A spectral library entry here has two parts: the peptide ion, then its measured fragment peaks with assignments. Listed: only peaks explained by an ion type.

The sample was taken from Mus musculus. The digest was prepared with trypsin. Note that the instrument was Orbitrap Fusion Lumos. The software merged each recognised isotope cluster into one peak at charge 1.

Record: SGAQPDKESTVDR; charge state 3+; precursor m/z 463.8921
145.061: 451 "b2"
175.119: 859 "y1"
216.098: 282 "b3"
290.147: 153 "y2"
341.183: 120 "PDK internal"
389.213: 330 "y3"
470.225: 118 "PDKE internal"
490.262: 267 "y4"
577.295: 831 "y5"
578.784: 171 "y10-H2O 2+"
688.328: 182 "y6-H2O"
706.339: 764 "y6"
834.432: 758 "y7"
949.460: 415 "y8"
1046.515: 999 "y9"
1157.550: 392 "y10-NH3"
Confidence: 99%

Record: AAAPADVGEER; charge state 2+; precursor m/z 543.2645
115.087: 59 "a2"
141.103: 93 "AP-CO internal"
143.082: 184 "b2"
169.098: 135 "AP internal"
175.120: 61 "y1"
214.119: 50 "b3"
240.136: 25 "AAP internal"
284.126: 118 "PAD internal"
304.163: 61 "y2"
383.195: 17 "PADV internal"
433.208: 12 "y3"
472.229: 55 "y9 2+"
490.229: 139 "y4"
589.297: 183 "y5"
704.323: 288 "y6"
775.361: 333 "y7"
855.386: 11 "y8-NH3"
872.414: 999 "y8"
943.449: 67 "y9"
Confidence: 99%

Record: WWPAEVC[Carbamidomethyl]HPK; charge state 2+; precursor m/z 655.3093
129.102: 171 "y1-H2O"
159.091: 192 "immonium W"
244.166: 57 "y2"
345.171: 208 "a2"
373.167: 75 "b2"
541.254: 60 "b4"
582.262: 49 "b9 2+"
640.322: 39 "y5"
694.297: 230 "PAEVC[Carbamidomethyl]H internal"
769.364: 78 "b6"
840.401: 146 "y7"
937.455: 999 "y8"
Confidence: 99%